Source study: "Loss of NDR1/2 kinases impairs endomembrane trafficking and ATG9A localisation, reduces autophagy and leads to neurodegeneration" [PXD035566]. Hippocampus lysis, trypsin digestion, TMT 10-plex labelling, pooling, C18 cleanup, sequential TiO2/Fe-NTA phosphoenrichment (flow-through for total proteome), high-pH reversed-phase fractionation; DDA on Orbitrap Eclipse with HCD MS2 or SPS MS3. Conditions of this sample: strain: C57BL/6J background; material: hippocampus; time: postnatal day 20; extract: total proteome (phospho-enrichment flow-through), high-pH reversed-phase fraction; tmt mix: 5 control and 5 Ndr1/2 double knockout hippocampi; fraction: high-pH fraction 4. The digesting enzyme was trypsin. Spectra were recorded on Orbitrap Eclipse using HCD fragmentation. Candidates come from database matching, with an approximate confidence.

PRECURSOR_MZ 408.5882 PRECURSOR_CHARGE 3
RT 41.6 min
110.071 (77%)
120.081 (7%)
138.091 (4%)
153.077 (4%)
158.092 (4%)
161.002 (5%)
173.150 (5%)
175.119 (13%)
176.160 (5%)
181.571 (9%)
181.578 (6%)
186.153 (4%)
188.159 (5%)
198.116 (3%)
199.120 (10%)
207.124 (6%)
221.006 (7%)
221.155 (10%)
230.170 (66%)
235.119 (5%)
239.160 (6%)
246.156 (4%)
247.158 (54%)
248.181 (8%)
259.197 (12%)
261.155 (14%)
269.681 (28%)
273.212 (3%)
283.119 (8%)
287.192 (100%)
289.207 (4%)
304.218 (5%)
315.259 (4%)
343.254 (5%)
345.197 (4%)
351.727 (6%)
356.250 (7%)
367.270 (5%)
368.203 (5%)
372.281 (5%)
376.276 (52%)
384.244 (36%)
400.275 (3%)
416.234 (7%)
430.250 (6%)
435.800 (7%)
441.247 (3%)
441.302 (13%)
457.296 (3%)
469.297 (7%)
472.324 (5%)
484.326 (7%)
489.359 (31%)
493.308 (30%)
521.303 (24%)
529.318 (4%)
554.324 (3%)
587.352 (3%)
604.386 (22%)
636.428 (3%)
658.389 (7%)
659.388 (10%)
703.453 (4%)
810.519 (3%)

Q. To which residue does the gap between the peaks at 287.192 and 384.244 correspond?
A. The peaks are 97.052 apart, matching proline (P) with residue mass 97.053.

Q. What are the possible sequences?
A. [+229.1629]-GPHVDLK[+229.1629] - 99%

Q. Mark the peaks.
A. immonium H 110.071; int(PH-28) 207.124; cleaved tag 230.170; int(PH) 235.119; a1 259.197; b3(2+) 261.155; b1 287.192; a2 356.250; b5(2+) 368.203; y1 376.276; b2 384.244; y2 489.359; a3 493.308; b3 521.303; y3 604.386; y4 703.453

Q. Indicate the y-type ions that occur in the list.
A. y1, y2, y3 and y4.

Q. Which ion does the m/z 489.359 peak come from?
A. It is y2 at m/z 489.359: the last 2 residues (LK), charge 1+.